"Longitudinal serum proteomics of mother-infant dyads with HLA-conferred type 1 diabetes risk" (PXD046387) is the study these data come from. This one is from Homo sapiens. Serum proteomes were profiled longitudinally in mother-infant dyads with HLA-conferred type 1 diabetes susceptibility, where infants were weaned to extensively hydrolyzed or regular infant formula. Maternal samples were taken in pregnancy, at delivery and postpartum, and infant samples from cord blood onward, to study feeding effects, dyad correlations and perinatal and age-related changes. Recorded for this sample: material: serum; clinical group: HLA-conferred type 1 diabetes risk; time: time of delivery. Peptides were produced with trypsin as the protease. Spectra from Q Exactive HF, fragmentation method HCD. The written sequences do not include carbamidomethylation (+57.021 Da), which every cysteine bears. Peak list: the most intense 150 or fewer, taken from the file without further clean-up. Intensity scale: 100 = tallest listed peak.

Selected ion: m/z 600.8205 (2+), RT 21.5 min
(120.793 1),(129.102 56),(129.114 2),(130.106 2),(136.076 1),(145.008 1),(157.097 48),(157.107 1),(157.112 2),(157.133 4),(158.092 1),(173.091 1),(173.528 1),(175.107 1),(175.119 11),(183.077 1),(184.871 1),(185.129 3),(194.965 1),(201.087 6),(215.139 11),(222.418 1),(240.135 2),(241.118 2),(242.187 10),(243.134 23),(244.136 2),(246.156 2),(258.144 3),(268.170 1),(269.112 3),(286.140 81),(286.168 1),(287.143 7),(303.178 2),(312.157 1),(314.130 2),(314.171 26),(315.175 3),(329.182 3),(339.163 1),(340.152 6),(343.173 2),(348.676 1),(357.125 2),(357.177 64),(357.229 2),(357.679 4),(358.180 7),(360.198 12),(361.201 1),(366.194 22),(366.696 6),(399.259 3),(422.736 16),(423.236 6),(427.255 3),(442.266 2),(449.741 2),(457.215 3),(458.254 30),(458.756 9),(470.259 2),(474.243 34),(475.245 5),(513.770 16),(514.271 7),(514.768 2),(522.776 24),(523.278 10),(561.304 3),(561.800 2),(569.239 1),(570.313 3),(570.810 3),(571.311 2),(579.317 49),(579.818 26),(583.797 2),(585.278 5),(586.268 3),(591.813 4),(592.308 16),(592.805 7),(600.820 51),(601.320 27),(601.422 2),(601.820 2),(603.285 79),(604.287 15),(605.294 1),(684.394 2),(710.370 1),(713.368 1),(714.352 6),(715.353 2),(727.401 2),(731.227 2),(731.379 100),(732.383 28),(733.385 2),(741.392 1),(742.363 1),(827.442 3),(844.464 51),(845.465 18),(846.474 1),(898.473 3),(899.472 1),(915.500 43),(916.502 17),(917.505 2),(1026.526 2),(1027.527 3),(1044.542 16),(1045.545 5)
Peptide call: [Carbamyl]-LEALKENGGAR (confidence 0.85)
Precursor error: +0.5 ppm | Share of listed intensity explained: 85% | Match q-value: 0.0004 | Protein: Apolipoprotein A-I (APOA1, P02647) | Residues: 202-212 | Protein's organism: Homo sapiens
Peak assignments: 129.102: a1, 129.114: immonium R, 130.106: a1 isotope, 157.097: b1, 157.107: y1-H2O, 157.133: internal AL-CO, 158.092: y1-NH3, 173.091: internal EA-CO, 175.119: y1, 183.077: internal EA-H2O, 185.129: internal AL, 201.087: internal EA, 242.187: internal LK, 246.156: y2, 258.144: a2, 286.140: b2, 287.143: b2 isotope, 303.178: y3, 314.171: internal EAL, 315.175: internal EAL isotope, 329.182: a3, 339.163: b3-H2O, 343.173: y4-NH3, 357.177: b3, 358.180: b3 isotope, 360.198: y4, 361.201: y4 isotope, 366.194: y7++, 366.696: y7++ isotope, 422.736: y8++, 423.236: y8++ isotope, 442.266: a4, 457.215: y5-NH3, 458.254: y9++, 458.756: y9++ isotope, 470.259: b4, 474.243: y5, 475.245: y5 isotope, 513.770: b10++, 514.271: b10++ isotope, 514.768: b10++ 2nd isotope, 522.776: y10++, 523.278: y10++ isotope, 585.278: y6-H2O, 591.813: precursor-H2O++, 592.308: precursor-NH3++, 592.805: precursor-NH3++ isotope, 600.820: precursor++, 601.320: precursor++ isotope, 601.820: precursor++ 2nd isotope, 603.285: y6, 604.287: y6 isotope, 605.294: y6 2nd isotope, 710.370: b6-NH3, 713.368: y7-H2O, 714.352: y7-NH3, 715.353: y7-NH3 isotope, 727.401: b6, 731.379: y7, 732.383: y7 isotope, 733.385: y7 2nd isotope, 827.442: y8-NH3, 844.464: y8, 845.465: y8 isotope, 846.474: y8 2nd isotope, 915.500: y9, 916.502: y9 isotope, 917.505: y9 2nd isotope, 1026.526: b10, 1027.527: y10-NH3, 1044.542: y10, 1045.545: y10 isotope